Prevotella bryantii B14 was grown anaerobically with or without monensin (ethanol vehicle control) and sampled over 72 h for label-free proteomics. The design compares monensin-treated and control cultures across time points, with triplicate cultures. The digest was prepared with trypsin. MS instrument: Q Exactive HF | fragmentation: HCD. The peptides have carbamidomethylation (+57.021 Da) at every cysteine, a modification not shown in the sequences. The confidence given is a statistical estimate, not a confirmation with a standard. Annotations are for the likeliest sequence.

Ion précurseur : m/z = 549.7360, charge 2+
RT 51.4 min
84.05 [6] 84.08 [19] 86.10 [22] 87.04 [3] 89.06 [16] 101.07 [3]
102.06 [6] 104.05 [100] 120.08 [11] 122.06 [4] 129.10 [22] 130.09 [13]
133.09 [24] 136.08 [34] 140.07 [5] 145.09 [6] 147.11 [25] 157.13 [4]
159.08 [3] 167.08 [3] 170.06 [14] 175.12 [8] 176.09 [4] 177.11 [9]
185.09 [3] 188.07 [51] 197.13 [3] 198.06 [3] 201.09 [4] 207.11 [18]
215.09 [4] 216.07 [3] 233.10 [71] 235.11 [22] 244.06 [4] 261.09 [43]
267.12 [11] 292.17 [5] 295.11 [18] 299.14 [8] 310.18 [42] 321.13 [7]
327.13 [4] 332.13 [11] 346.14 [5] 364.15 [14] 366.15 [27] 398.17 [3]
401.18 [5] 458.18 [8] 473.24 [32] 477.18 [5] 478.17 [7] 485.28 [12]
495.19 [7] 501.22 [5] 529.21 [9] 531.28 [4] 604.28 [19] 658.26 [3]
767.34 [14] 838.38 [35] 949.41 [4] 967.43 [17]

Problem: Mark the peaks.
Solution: 104.05 (immonium M), 233.10 (a2+), 261.09 (b2+), 310.18 (y2+), 838.38 (y6+), 136.08 (immonium Y), 473.24 (y3+), 366.15 (int. AYM), 147.11 (y1+), 129.10 (y1-H2O+), 235.11 (int. AY), 84.08 (immonium K-NH3), 604.28 (y4+), 295.11 (int. YM), 207.11 (int. AY-CO), 967.43 (y7+), 364.15 (int. EAY), 767.34 (y5+), 130.09 (y1-NH3+), 267.12 (int. YM-CO), 332.13 (b3+), 529.21 (int. AYMY), 458.18 (int. YMY), 299.14 (int. YY-CO), 495.19 (b4+), 84.05 (immonium E-H2O), 102.06 (immonium E), 292.17 (y2-H2O+), 346.14 (int. EAY-H2O), 477.18 (b4-H2O+), 201.09 (int. EA), 949.41 (y7-H2O+), 327.13 (int. YY)

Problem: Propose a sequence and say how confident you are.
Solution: MEAYMYYK (99%)

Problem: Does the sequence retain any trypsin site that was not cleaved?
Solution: Zero missed sites.

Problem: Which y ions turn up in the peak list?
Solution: y1, y2, y3, y4, y5, y6 and y7.

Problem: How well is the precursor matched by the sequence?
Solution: We calculate m/z 549.7354, so the error is +1.1 ppm.